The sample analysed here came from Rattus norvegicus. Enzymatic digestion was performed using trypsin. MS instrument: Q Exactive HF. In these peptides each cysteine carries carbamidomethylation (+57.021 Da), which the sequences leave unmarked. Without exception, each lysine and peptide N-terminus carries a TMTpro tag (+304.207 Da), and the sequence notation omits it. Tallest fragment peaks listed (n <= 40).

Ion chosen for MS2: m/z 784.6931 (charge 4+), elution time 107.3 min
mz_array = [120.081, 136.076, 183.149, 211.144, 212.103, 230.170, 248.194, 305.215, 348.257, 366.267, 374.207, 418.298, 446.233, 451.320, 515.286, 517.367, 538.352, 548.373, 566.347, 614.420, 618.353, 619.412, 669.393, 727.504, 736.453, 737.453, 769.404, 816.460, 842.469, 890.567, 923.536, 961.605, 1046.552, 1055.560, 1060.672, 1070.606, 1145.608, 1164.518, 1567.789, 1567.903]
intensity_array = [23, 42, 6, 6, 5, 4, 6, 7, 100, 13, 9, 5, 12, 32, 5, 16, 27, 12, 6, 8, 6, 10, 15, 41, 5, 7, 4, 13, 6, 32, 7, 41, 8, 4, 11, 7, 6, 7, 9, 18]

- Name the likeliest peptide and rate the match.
  LVPLYAVVSEEPIYIVTEFMSK
Chance of being right: 99%
Lower-ranked matches: nothing close

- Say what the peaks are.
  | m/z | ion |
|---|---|
| 120.081 | imm F |
| 136.076 | imm Y |
| 183.149 | internal PL-CO |
| 211.144 | internal PL |
| 305.215 | tag ion |
| 374.207 | internal PLY |
| 418.298 | b(1) |
| 451.320 | y(1) |
| 517.367 | b(2) |
| 538.352 | y(2) |
| 614.420 | b(3) |
| 669.393 | y(3) |
| 727.504 | b(4) |
| 816.460 | y(4) |
| 890.567 | b(5) |
| 961.605 | b(6) |
| 1046.552 | y(6) |
| 1060.672 | b(7) |

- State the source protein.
  Tyrosine-protein kinase Yes (Yes1, F1LM93), residues 330 to 351.